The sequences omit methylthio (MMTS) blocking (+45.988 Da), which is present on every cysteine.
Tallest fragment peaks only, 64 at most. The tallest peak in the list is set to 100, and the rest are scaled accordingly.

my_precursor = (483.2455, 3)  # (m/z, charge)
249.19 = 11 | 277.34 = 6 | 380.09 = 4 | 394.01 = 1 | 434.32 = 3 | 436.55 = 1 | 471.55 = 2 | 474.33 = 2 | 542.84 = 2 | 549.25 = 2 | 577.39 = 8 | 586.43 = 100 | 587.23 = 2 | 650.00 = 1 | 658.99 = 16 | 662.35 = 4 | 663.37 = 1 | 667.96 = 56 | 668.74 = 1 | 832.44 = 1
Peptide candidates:
1) IYSDHGILDTWK: 99%
Molecular formula: C67H98N16O20
Mass error: +0.2 ppm
Matched intensity: 93%
Bond coverage: 6 of 11
Protein match: NADP-dependent oxidoreductase domain-containing protein (BEMITA_LOCUS7562, A0A9P0G552)
Protein positions: 135-146
Protein's organism: Bemisia tabaci
Precursor neutral mass: 1446.715 Da
Residues whose order the peaks leave open: S3-H5, G6-I7, T10-K12
Peak annotations: [(434.32, "y3"), (549.25, "y4"), (662.35, "y5"), (832.44, "y7"), (586.43, "y10++"), (667.96, "y11++"), (277.34, "b2"), (577.39, "y10-H2O++"), (658.99, "y11-H2O++"), (249.19, "a2"), (663.37, "y5 iso1")]

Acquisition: The sample originates from Bemisia tabaci. The sample: material: whole adult insects; medium: cotton seedlings. Peptides were produced with trypsin as the protease. Spectra were acquired on LTQ Orbitrap Velos. Fragment tolerance: 0.5 m/z.